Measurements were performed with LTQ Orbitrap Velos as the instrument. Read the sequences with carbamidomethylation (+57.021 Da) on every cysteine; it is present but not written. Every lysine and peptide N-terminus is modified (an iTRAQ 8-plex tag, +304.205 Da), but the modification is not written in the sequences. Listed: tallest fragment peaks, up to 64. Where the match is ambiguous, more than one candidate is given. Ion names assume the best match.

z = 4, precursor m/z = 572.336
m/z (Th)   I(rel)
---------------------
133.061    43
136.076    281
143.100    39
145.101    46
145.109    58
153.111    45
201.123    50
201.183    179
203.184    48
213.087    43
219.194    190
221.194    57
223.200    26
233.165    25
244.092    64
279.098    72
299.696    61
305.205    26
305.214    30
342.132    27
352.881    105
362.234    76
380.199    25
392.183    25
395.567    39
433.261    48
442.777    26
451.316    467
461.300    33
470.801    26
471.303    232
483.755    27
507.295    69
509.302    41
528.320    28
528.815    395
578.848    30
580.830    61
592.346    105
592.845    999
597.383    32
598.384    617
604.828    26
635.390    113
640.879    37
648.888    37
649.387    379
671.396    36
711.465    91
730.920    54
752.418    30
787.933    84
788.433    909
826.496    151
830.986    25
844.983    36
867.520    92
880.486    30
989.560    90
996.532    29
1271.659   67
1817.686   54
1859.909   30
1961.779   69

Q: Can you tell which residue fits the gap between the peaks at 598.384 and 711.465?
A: The distance between the peaks is 113.081, which fits the residue mass of leucine or isoleucine (L/I), 113.084.

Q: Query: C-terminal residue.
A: That is lysine (K).

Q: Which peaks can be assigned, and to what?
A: 451.316 y1 +K; 598.384 y2 +F; 299.696 y2++; 711.465 y3 +I; 826.496 y4 +D; 989.560 y5 +Y; 362.234 b1 +G; 509.302 b2 +F; 471.303 b3++ +K; 528.815 b4++ +D; 592.845 b5++ +Q; 649.387 b6++ +I; 730.920 b7++ +Y; 788.433 b8++ +D; 844.983 b9++ +I; 640.879 b6-NH3++; 244.092 internal-DQ; 279.098 internal-YD; 392.183 internal-IYD; 136.076 imm(Y); 305.214 cleaved tag

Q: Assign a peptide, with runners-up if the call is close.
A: GFKDQIYDIFK
Estimated probability: 0.99
Other possibilities: none in contention

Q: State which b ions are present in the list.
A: b1, b2, b3, b4, b5, b6, b7, b8 and b9.